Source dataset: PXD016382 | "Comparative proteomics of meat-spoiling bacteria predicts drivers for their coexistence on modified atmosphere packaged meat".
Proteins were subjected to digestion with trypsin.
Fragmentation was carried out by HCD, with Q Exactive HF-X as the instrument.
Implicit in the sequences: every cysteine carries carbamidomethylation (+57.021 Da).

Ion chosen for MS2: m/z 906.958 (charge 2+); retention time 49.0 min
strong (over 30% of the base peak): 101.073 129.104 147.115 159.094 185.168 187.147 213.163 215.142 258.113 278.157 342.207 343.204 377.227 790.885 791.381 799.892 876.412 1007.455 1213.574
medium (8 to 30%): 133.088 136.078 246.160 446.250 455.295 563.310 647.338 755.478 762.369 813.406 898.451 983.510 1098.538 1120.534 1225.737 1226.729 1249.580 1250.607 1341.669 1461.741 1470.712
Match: TIQEKDDGISYWVMK
How sure: very strong
Theoretical neutral mass: 1811.8764 Da
Share of listed intensity explained: 61%
Backbone bonds with an ion: 11 of 14
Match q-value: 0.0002
Measured neutral mass: 1811.901 Da
Order not shown by the fragments: T1-I2, G8-I9, S10-Y11
Peak identities: 101.073 = imm. Q, 129.104 = y1-H2O, 136.078 = imm. Y, 147.115 = y1, 159.094 = imm. W, 187.147 = a2, 215.142 = b2, 258.113 = internal-QE, 278.157 = y2, 343.204 = b3, 377.227 = y3, 563.310 = y4, 790.885 = y13-H2O++, 791.381 = y13-NH3++, 799.892 = y13++, 813.406 = y6, 898.451 = precursor-NH3++, 983.510 = y8, 1098.538 = y9, 1213.574 = y10, 1250.607 = b11, 1341.669 = y11, 1470.712 = y12